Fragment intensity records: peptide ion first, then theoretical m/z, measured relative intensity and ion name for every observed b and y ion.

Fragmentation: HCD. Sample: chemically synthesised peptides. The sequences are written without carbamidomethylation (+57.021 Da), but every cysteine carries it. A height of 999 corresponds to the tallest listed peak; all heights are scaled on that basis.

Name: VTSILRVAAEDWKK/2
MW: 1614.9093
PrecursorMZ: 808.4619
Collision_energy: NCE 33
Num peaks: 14
147.113 200 y1
201.123 50 b2
275.208 180 y2
461.287 260 y3
576.314 70 y4
670.425 40 b6
708.404 30 y12++
735.409 50 b13++
840.530 50 b8
911.567 40 b9
1040.610 140 b10
1155.637 999 b11
1341.716 270 b12
1469.811 40 b13

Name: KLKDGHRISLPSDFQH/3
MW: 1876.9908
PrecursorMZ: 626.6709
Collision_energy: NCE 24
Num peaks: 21
156.077 819 y1
242.186 70 b2
284.135 60 y2
365.661 70 y6++
370.281 30 b3
418.248 20 b7++
431.204 140 y3
485.308 70 b4
518.307 20 b9++
574.849 190 b10++
600.312 30 y10++
623.375 20 b11++
697.352 240 y12++
724.404 340 b13++
730.315 150 y6
754.866 220 y13++
797.939 280 b14++
818.913 440 y14++
861.968 999 b15++
875.455 370 y15++
1148.690 30 b10

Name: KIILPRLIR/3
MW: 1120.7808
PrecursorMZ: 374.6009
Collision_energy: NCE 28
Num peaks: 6
175.119 50 y1
242.186 10 b2
327.724 40 y5++
384.266 90 y6++
440.808 909 y7++
497.350 999 y8++

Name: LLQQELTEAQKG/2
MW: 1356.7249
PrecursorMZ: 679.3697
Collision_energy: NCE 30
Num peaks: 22
204.134 848 y2
227.175 833 b2
332.193 272 y3
355.234 560 b3
373.706 15 y7++
403.230 590 y4
483.293 136 b4
502.256 45 y9++
532.273 484 y5
566.286 303 y10++
612.335 257 b5
622.828 121 y11++
633.320 999 y6
725.419 91 b6
746.404 696 y7
826.467 30 b7
875.447 757 y8
955.509 30 b8
1003.505 878 y9
1026.547 30 b9
1131.564 575 y10
1244.648 106 y11

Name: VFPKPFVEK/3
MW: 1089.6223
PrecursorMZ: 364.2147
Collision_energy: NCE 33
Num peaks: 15
147.113 609 y1
247.144 100 b2
276.155 140 y2
310.176 50 y5++
344.197 280 b3
374.224 30 y6++
375.224 240 y3
422.750 90 y7++
472.292 80 b4
522.292 130 y4
569.345 30 b5
619.345 999 y5
716.413 40 b6
747.440 140 y6
844.493 20 y7

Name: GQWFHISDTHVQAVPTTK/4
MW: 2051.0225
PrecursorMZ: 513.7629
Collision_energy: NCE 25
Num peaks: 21
147.113 20 y1
186.087 240 b2
223.634 10 y4++
248.160 10 y2
372.167 10 b3
422.250 20 y8++
446.261 90 y4
511.939 230 y14+++
541.304 210 y10++
545.329 10 y5
560.962 180 y15+++
598.817 20 y11++
616.366 30 y6
622.988 999 y16+++
642.333 130 y12++
698.875 110 y13++
744.425 50 y7
754.357 20 b13++
767.405 80 y14++
840.939 10 y15++
843.493 20 y8

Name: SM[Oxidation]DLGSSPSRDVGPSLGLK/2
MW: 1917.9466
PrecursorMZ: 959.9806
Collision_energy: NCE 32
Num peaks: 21
147.113 389 y1
235.075 111 b2
260.197 166 y2
317.218 555 y3
350.102 333 b3
430.302 222 y4
613.349 55 y12++
614.387 222 y6
671.409 278 y7
700.381 55 y14++
728.891 222 y15++
745.333 55 b15++
770.477 333 y8
785.433 999 y16++
830.386 111 b17++
842.947 222 y17++
1149.484 166 b11
1225.690 278 y12
1248.552 111 b12
1312.722 111 y13
1456.775 111 y15

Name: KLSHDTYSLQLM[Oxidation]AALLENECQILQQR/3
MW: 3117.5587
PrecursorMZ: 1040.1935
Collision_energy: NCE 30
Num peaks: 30
175.119 440 y1
303.178 619 y2
431.236 969 y3
466.277 100 b4
523.269 50 b9++
544.320 959 y4
581.304 140 b5
587.299 440 b10++
643.841 410 b11++
657.404 380 y5
682.352 160 b6
717.358 669 b12++
752.877 859 b13++
785.463 360 y6
788.395 929 b14++
844.937 480 b15++
901.479 210 b16++
932.447 170 b8
945.493 629 y7
1045.531 310 b9
1074.536 350 y8
1087.544 70 b19++
1173.590 360 b10
1188.579 839 y9
1286.674 270 b11
1317.622 999 y10
1430.706 629 y11
1543.790 240 y12
1575.784 60 b14
1614.827 100 y13